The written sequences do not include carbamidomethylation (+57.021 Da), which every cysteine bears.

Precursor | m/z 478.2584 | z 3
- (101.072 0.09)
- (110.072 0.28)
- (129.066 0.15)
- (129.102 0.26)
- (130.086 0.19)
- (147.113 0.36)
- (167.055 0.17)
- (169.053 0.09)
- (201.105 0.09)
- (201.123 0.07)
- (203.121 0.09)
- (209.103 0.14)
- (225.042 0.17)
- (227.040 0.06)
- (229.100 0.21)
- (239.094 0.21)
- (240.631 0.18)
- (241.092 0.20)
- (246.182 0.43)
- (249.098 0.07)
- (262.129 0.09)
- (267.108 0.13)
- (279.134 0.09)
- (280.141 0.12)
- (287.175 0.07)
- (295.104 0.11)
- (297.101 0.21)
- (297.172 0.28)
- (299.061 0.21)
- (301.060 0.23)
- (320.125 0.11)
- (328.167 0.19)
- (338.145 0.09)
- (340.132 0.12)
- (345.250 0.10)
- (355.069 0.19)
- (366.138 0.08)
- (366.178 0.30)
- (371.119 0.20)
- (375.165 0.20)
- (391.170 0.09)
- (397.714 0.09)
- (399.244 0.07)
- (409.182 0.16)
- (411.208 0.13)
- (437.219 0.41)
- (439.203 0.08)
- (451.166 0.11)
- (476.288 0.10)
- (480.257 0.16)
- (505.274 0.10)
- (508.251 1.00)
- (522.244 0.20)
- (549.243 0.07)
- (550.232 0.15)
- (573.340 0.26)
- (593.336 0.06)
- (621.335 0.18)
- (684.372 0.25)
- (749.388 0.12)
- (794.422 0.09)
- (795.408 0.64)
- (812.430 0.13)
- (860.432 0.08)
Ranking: {"VEHAALQQ[Ammonia-loss]PMVVK": 0.75, "VEHAALQ[Ammonia-loss]QPMVVK": 0.10}
The peaks do not settle the modification site.
Source protein: Beta-2-microglobulin (B2M, A0A7T6ZK22)
Residues: 103-115
Identified fragments for the leading candidate:
- (101.072 0.09) Imm-Q
- (110.072 0.28) Imm-H
- (129.066 0.15) ?
- (129.102 0.26) y1-H2O
- (130.086 0.19) y1-NH3
- (147.113 0.36) y1
- (167.055 0.17) ?
- (169.053 0.09) ?
- (201.105 0.09) int(PM-CO)
- (201.123 0.07) a2
- (203.121 0.09) ?
- (209.103 0.14) int(HA)
- (225.042 0.17) ?
- (227.040 0.06) ?
- (229.100 0.21) int(PM)
- (239.094 0.21) ?
- (240.631 0.18) ?
- (241.092 0.20) ?
- (246.182 0.43) y2
- (249.098 0.07) int(EH-H2O)
- (262.129 0.09) ?
- (267.108 0.13) int(EH)
- (279.134 0.09) ?
- (280.141 0.12) int(HAA)
- (287.175 0.07) y5^2
- (295.104 0.11) ?
- (297.101 0.21) ?
- (297.172 0.28) ?
- (299.061 0.21) ?
- (301.060 0.23) ?
- (320.125 0.11) ?
- (328.167 0.19) int(PMV)
- (338.145 0.09) int(EHA)
- (340.132 0.12) int(Q[Ammonia-loss]PM)
- (345.250 0.10) y3
- (355.069 0.19) ?
- (366.138 0.08) ?
- (366.178 0.30) b3
- (371.119 0.20) ?
- (375.165 0.20) ?
- (391.170 0.09) ?
- (397.714 0.09) ?
- (399.244 0.07) ?
- (409.182 0.16) int(EHAA)
- (411.208 0.13) ?
- (437.219 0.41) b4
- (439.203 0.08) int(Q[Ammonia-loss]PMV)
- (451.166 0.11) ?
- (476.288 0.10) y4
- (480.257 0.16) a5
- (505.274 0.10) ?
- (508.251 1.00) b5
- (522.244 0.20) ?
- (549.243 0.07) ?
- (550.232 0.15) ?
- (573.340 0.26) y5
- (593.336 0.06) a6
- (621.335 0.18) b6
- (684.372 0.25) y6
- (749.388 0.12) b7
- (794.422 0.09) ?
- (795.408 0.64) y7-NH3
- (812.430 0.13) y7
- (860.432 0.08) b8

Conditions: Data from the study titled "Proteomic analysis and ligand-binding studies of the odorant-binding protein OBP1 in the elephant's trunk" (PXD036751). The sample is from Loxodonta africana. The peptides come from proteins digested with trypsin. Mass spectrometer: Q Exactive Plus. Fragmentation method: HCD.